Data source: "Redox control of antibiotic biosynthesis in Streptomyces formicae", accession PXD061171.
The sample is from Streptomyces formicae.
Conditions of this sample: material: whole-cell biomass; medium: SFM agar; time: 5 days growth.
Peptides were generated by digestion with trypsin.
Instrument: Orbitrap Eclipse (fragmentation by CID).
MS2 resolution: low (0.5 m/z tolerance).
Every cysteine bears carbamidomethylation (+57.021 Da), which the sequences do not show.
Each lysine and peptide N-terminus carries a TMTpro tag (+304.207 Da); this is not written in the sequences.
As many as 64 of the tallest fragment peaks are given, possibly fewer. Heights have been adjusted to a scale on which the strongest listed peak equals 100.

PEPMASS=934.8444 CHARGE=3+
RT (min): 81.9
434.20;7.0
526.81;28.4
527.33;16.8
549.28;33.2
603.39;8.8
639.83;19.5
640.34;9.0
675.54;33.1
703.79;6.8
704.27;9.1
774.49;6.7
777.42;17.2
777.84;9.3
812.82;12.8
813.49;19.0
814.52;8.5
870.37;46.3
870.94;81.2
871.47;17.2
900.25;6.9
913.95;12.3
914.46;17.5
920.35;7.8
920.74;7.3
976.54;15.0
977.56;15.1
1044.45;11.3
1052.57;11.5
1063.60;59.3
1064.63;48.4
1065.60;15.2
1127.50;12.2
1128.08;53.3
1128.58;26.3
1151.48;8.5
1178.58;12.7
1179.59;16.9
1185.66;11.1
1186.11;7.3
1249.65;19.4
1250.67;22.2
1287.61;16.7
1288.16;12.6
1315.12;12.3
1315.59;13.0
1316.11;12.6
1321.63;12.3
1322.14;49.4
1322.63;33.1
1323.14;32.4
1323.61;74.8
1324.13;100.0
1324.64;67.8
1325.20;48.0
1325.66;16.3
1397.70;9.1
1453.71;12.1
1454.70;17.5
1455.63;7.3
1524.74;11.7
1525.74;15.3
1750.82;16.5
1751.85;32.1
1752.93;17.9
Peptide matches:
  EDAKPEAGFADSPYITITLR 99%
Modifications: only the fixed ones | Formula: C114[13C]14H202N26[15N]4O39 | Theoretical neutral mass: 2801.5097 Da | Explained intensity: 41% | Bonds covered: 14 of 19 | Neutral mass: 2801.511 Da
What each peak is:
  434.20 b(1)
  526.81 b(4)(2+)
  549.28 b(2)
  603.39 y(5)
  639.83 b(6)(2+)
  675.54 b(7)(2+)
  704.27 b(8)(2+)
  777.42 b(9)(2+)
  812.82 b(10)(2+)
  870.94 b(11)(2+)
  914.46 b(12)(2+)
  976.54 y(8)
  1044.45 b(14)(2+)
  1052.57 b(4)
  1063.60 y(9)
  1064.63 y(9) iso1
  1128.08 y(18)(2+)
  1151.48 b(16)(2+)
  1178.58 y(10)
  1249.65 y(11)
  1250.67 a(6)
  1315.12 b(19)(2+)
  1453.71 y(13)
  1524.74 y(14)
  1525.74 a(9)
  1750.82 y(16)